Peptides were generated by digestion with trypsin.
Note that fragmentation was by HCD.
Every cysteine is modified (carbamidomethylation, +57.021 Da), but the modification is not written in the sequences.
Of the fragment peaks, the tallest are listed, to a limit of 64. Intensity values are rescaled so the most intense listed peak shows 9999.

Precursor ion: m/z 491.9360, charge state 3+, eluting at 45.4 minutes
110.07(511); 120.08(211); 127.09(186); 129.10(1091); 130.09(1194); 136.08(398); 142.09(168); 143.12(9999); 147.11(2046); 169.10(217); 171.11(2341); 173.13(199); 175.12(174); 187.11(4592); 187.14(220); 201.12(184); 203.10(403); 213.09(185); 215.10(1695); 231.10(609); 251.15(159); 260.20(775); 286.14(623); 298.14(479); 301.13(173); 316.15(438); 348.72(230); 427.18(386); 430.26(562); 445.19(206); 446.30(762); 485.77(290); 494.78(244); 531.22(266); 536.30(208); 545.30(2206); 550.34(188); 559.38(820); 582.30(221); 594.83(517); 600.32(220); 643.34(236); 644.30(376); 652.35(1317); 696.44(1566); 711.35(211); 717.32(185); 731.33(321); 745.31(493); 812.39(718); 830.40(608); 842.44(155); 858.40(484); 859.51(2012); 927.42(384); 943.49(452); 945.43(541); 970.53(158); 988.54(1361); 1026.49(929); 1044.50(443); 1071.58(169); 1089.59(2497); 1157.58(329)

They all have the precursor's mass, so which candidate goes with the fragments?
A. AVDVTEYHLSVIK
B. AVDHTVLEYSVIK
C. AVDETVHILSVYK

A, which is AVDVTEYHLSVIK.

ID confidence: 99%
Marked peaks:
- a(2), 143.12
- internal SV, 187.11
- y(9), 1089.59
- b(2), 171.11
- y(9)(2+), 545.30
- y(1), 147.11
- y(7), 859.51
- internal VD, 215.10
- y(6), 696.44
- y(8), 988.54
- y(11)(2+), 652.35
- y(1)-NH3, 130.09
- y(1)-H2O, 129.10
- y(5), 559.38
- y(2), 260.20
- y(4), 446.30
- b(3), 286.14
- internal TE, 231.10
- y(7)(2+), 430.26
- y(10)(2+), 594.83
- imm H, 110.07
- internal DVT-H2O, 298.14
- internal DVT, 316.15
- internal TE-CO, 203.10
- imm Y, 136.08
- y(8)-H2O(2+), 485.77
- internal TEYH, 531.22
- y(8)(2+), 494.78
- y(11)-H2O(2+), 643.34
- y(6)(2+), 348.72
- internal SV-H2O, 169.10
- y(9)-H2O(2+), 536.30
- internal DVTE, 445.19
- internal VT-CO, 173.13
- internal TE-H2O, 213.09
- internal VT, 201.12
- internal YH, 301.13
- y(9)-H2O, 1071.58
- internal HL, 251.15
- y(8)-H2O, 970.53